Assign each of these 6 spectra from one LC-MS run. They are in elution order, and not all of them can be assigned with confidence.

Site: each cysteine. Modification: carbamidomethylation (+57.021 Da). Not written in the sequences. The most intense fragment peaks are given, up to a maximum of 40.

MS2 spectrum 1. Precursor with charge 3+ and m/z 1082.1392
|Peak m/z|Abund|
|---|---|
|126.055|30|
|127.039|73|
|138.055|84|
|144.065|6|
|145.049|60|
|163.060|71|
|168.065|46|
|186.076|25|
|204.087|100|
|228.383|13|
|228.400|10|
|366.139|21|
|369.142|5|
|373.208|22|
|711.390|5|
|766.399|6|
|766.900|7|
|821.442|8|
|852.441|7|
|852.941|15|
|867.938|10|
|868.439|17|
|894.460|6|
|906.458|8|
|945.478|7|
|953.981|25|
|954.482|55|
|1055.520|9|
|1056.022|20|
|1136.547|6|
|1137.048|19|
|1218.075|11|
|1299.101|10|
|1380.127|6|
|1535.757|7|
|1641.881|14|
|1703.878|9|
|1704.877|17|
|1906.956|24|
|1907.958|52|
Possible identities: not identified

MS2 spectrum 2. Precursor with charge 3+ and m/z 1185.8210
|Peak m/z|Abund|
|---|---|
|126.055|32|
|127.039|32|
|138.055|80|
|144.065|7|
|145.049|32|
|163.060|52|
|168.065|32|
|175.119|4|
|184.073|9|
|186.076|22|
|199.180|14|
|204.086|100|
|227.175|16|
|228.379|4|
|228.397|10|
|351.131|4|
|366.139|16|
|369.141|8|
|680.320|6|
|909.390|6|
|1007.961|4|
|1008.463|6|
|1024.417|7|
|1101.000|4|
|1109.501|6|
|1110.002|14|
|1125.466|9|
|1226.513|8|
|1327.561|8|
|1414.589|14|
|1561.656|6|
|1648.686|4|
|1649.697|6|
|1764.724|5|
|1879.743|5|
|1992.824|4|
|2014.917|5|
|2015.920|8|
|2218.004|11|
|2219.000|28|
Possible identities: no confident match

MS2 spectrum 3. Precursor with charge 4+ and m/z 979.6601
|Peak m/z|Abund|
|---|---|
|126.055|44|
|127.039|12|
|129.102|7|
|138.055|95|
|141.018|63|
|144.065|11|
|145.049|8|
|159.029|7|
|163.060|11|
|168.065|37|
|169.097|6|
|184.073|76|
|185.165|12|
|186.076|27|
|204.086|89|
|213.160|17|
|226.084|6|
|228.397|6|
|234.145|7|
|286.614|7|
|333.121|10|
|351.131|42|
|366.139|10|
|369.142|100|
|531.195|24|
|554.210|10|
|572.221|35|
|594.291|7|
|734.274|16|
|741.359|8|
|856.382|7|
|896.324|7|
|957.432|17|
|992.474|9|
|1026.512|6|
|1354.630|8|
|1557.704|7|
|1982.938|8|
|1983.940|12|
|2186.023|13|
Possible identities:
- VLVDDSPSNVTDFSCISK plus an N-glycan near 1931 Da; its composition is open, taking the precursor as the M+2 isotope peak | 90%
Assignments:
- y1-H2O, 129.10
- HexNAc fragment, 138.06
- HexNAc fragment, 144.07
- HexNAc-2H2O, 168.07
- a2, 185.17
- HexNAc-H2O, 186.08
- HexNAc, 204.09
- b2, 213.16
- y2, 234.15
- HexHexNAc, 366.14
- y5, 594.29
- y6, 741.36
- y7, 856.38
- y8, 957.43
- b10, 1026.51
- y12, 1354.63
- Y0, 1982.94
- Y0 iso1, 1983.94
- Y1, 2186.02

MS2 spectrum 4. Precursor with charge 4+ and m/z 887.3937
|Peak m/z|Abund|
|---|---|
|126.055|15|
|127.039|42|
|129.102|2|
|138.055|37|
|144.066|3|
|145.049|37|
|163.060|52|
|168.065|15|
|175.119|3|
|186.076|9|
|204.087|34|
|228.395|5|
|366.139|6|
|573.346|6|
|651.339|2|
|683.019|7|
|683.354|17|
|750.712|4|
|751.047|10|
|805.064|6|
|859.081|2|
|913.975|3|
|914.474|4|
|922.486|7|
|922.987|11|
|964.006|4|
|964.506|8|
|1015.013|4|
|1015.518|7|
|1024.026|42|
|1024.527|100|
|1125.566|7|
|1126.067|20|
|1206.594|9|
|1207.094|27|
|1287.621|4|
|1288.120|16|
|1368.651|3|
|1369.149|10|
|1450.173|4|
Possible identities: not identified

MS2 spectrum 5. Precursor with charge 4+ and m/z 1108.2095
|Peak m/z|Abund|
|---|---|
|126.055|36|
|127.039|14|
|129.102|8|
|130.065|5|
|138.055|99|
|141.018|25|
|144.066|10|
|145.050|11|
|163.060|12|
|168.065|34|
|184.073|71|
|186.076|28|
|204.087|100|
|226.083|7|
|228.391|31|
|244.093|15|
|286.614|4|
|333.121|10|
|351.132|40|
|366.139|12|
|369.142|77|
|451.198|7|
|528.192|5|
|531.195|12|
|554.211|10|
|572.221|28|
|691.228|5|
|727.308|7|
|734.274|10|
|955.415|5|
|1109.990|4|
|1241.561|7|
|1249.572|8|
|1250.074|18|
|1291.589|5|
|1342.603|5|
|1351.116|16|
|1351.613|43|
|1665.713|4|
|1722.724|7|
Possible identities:
- DQLQSNETQEELKEVFEGSCK with an N-glycan of about 1931 Da, composition not settled, taking the precursor as the M+1 isotope peak | 90%
Assignments:
- y1-H2O, 129.10
- HexNAc fragment, 138.06
- HexNAc fragment, 144.07
- HexNAc-2H2O, 168.07
- HexNAc-H2O, 186.08
- HexNAc, 204.09
- b2-H2O, 226.08
- b2, 244.09
- HexHexNAc, 366.14
- y4, 451.20
- Hex2HexNAc, 528.19
- y6, 727.31
- y8, 955.42
- Y0^2, 1249.57
- Y0^2 iso1, 1250.07
- Y1^2, 1351.12
- Y1^2 iso1, 1351.61

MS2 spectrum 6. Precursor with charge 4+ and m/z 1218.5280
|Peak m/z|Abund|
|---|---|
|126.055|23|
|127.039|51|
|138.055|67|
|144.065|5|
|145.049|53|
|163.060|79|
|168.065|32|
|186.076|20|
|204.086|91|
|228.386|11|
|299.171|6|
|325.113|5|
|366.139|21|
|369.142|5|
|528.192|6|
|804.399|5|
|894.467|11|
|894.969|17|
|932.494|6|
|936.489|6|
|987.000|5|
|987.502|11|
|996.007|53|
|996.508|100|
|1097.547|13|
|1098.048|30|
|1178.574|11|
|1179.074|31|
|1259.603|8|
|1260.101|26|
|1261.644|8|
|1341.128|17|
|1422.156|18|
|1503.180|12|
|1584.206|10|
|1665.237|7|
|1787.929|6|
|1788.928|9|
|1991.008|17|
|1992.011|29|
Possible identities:
- EALNVTLDKWINSER with an N-glycan of about 3082 Da, composition not settled, taking the precursor as the M+1 isotope peak | 90%
Assignments:
- HexNAc fragment, 138.06
- HexNAc fragment, 144.07
- HexNAc-2H2O, 168.07
- HexNAc-H2O, 186.08
- HexNAc, 204.09
- internal-ALN, 299.17
- HexHexNAc, 366.14
- Hex2HexNAc, 528.19
- y6, 804.40
- Y0^2, 894.47
- Y0^2 iso1, 894.97
- y7, 932.49
- Y1^2, 996.01
- Y1^2 iso1, 996.51
- Y2^2, 1097.55
- Y2^2 iso1, 1098.05
- Y3^2, 1178.57
- Y3^2 iso1, 1179.07
- Y4^2, 1259.60
- y10, 1261.64
- Y0, 1787.93
- Y0 iso1, 1788.93
- Y1, 1991.01
- Y1 iso1, 1992.01

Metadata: Species listed for the study: Spodoptera frugiperda and Trichoplusia ni. Experimental condition: strain: Sf9; material: whole cell lysate; medium: IPL-41 medium without additives; time: 4 days; extract: tryptic glycopeptides, IP-HILIC enriched; fraction: IP-HILIC fraction 35. Cleaved with trypsin. The data come from Orbitrap Exploris 480.